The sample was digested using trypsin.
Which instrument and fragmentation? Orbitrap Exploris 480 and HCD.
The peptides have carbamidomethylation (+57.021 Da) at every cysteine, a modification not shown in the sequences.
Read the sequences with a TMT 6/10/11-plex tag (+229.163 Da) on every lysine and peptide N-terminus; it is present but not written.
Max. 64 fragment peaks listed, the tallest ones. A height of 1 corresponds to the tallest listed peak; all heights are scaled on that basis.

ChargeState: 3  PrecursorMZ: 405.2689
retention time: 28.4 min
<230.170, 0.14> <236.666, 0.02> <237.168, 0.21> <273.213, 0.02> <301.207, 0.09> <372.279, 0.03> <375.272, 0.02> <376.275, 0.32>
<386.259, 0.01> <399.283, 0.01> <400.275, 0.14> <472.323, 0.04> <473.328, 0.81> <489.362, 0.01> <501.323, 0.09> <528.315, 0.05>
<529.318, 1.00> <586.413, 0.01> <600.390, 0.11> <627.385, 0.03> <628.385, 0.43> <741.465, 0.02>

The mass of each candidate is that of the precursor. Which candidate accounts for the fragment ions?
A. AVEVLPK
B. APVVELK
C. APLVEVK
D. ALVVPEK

A fits best.

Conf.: 0.99
Peaks accounted for:
376.275 y1
473.328 y2
237.168 y2^2+
586.413 y3
301.207 b1
400.275 b2
529.318 b3
628.385 b4
741.465 b5
273.213 a1
372.279 a2
501.323 a3
600.390 a4
230.170 whole tag